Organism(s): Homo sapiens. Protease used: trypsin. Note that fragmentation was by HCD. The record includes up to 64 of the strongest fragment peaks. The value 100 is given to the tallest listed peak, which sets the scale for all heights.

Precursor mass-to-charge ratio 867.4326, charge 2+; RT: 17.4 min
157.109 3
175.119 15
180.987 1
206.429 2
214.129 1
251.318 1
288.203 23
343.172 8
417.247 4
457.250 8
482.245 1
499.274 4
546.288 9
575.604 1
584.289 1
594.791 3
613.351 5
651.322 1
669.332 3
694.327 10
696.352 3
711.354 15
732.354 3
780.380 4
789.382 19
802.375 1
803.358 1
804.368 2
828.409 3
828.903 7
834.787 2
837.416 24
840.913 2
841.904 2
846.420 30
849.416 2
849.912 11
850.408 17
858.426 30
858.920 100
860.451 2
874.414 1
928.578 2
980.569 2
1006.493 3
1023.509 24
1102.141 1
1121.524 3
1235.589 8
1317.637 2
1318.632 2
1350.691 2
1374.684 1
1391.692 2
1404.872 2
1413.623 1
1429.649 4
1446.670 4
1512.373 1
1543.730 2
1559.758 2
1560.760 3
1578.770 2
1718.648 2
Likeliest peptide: RGERPDYKGEEELR
Probability: 99%
Modified residues: none | Mass error: +0.8 ppm | Matched intensity: 74% | Bonds covered: 11 of 13 | Organism: Homo sapiens | Precursor neutral mass: 1732.851 Da | Order not fixed by the main ion series: P5-D6, G9-E10
Annotation: y1-H2O 157.11; y1 175.12; b2 214.13; y2 288.20; b3 343.17; y3 417.25; b4-NH3 482.25; b4 499.27; y4 546.29; b10^2+ 594.79; b6-NH3 694.33; y11^2+ 696.35; b6 711.35; y6 732.35; b13^2+ 780.38; y13^2+ 789.38; a7 846.42; parent-H2O^2+ 858.43; parent-NH3^2+ 858.92; y7 860.45; b7 874.41; y8-NH3 1006.49; y8 1023.51; y9-NH3 1121.52; y10 1235.59; b11 1317.64; b11 13C 1318.63; y11 1391.69; b12-NH3 1429.65; b12 1446.67; b13 1559.76; b13 13C 1560.76